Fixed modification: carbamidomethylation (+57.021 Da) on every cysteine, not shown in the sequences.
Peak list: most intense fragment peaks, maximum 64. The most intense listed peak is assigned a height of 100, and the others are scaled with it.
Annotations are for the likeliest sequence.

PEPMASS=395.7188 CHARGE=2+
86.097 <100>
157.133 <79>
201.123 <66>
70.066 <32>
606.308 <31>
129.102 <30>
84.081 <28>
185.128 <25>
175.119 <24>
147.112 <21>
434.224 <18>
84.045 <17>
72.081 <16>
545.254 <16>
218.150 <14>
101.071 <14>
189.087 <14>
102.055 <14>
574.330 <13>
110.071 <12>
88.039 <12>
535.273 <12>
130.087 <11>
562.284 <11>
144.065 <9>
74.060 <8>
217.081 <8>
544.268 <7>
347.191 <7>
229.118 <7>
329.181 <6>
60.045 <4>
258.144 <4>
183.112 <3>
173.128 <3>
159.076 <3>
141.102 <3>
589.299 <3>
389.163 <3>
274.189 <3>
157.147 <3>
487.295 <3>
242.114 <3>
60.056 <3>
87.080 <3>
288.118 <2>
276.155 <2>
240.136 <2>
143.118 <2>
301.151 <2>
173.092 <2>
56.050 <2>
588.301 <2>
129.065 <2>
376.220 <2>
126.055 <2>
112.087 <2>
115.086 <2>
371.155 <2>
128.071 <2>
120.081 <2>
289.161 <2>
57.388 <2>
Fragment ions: 147.112: y1 +K | 218.150: y2 +A | 347.191: y3 +E | 434.224: y4 +S | 535.273: y5 +T | 606.308: y6 +A | 185.128: b2 +AL | 129.102: y1-H2O | 130.087: y1-NH3 | 201.123: y2-NH3 | 329.181: y3-H2O | 588.301: y6-H2O | 157.133: a2 | 173.092: internal AT | 189.087: internal TS | 217.081: internal SE | 288.118: internal SEA | 389.163: internal ATSE | 60.045: imm. S | 74.060: imm. T | 84.045: imm. E-H2O | 84.081: imm. K-NH3 | 86.097: imm. L/I | 102.055: imm. E
Best match: ALATSEAK - 99%
Mods: none | Calculated monoisotopic mass: 789.4232 Da | Bond coverage: 6 of 7 | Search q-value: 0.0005

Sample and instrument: Sample organism: Mus musculus. Experimental condition: treatment: proximity labeling with Lamp1 bait. Digestion was done with trypsin. The fragmentation method was HCD, and the measurements were made on Q Exactive.